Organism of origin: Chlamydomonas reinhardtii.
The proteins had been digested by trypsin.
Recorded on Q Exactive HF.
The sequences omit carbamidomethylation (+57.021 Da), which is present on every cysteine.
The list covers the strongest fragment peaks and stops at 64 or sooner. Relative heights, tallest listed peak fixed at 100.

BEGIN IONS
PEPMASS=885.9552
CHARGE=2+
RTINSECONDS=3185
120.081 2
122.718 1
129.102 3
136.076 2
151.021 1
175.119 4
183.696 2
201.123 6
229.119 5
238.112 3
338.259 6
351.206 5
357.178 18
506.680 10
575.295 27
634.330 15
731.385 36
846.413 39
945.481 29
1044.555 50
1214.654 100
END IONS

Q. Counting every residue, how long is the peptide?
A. 17 residues in total.

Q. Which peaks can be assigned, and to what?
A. 351.21 -> y3, 575.30 -> y5, 731.39 -> y7, 846.41 -> y8, 945.48 -> y9, 1044.56 -> y10, 1214.65 -> y12, 229.12 -> b2, 357.18 -> b3, 129.10 -> y1-H2O, 201.12 -> a2, 120.08 -> Imm-F

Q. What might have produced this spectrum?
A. {"DIQAEGLVVDGVSHGFK": 0.99}